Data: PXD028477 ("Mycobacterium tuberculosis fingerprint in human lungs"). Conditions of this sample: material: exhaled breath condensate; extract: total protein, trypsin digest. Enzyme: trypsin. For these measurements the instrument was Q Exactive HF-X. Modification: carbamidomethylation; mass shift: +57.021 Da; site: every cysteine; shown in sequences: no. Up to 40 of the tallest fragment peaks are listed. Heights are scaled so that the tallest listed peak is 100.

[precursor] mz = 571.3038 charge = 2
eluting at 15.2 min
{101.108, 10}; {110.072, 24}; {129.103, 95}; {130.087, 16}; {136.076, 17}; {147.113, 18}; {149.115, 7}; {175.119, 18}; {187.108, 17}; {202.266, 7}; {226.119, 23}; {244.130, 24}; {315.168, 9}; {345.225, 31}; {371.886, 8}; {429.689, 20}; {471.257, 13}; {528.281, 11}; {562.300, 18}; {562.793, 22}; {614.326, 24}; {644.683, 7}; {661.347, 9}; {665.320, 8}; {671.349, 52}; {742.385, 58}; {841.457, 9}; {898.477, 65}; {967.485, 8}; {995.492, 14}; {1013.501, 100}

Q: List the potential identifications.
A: KDGVAGPGDAVR
Estimated confidence: confident

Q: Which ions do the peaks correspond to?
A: a_1 101.108, y_1 175.119, b_2-18 226.119, b_2 244.130, y_3 345.225, b_5 471.257, b_6 528.281, parent-18^2+ 562.300, parent-17^2+ 562.793, y_6 614.326, b_8-17 665.320, y_7 671.349, y_8 742.385, y_9 841.457, y_10 898.477, b_11 967.485, y_11-18 995.492, y_11 1013.501

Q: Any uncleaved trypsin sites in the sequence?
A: 1, namely after K1.